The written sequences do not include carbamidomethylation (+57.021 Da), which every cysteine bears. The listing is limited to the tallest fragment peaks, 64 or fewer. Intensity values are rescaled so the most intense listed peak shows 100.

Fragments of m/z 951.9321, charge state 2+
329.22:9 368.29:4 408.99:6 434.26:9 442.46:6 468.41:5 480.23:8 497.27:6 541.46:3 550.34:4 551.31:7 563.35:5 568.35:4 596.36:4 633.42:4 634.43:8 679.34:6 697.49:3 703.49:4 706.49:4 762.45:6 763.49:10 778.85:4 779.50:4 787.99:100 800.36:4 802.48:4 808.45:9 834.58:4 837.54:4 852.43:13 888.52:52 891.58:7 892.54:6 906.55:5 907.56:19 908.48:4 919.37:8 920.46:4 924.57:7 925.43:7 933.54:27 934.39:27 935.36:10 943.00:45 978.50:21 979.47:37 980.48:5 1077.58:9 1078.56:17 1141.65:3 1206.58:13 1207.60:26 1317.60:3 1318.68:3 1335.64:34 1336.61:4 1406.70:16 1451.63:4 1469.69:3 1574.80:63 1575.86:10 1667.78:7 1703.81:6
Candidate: QAEPAAQEVSEEAQ(deam)SEAK, 60%; or QAEPAAQ(deam)EVSEEAQSEAK, 35%
The site of the modification is ambiguous.
Source protein: Dihydrolipoyllysine-residue succinyltransferase component of 2-oxoglutarate dehydrogenase complex (odhB, P16263) | Residues: 102-119 | Taxon: Bacillus subtilis | Precursor neutral mass: 1901.850 Da
Ion assignments (best match): [(329.22, "b3"), (434.26, "y4"), (480.23, "b5-17"), (497.27, "b5"), (550.34, "b6-18"), (551.31, "b6-17"), (563.35, "y5"), (568.35, "b6"), (634.43, "y6"), (679.34, "b7-17"), (763.49, "y7"), (787.99, "y15^2+"), (808.45, "b8-17"), (852.43, "y16^2+"), (906.55, "b9-18"), (907.56, "b9-17"), (908.48, "b9-17 isotope"), (924.57, "b9"), (943.00, "precursor-18^2+"), (979.47, "y9"), (980.48, "y9 isotope"), (1078.56, "y10"), (1207.60, "y11"), (1317.60, "y12-18"), (1335.64, "y12"), (1336.61, "y12 isotope"), (1406.70, "y13"), (1451.63, "b14-18"), (1469.69, "b14"), (1574.80, "y15"), (1575.86, "y15 isotope"), (1667.78, "b16-18"), (1703.81, "y16")]

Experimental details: The sample originates from Bacillus subtilis subsp. subtilis str. 168. Sample details: strain: 168 trp+; material: cells (intracellular proteins); extract: Lys-C digest; method: LTQ Orbitrap Elite, CID. Method used for fragmentation: CID. Low-resolution MS/MS; allow 0.5 m/z on fragment masses.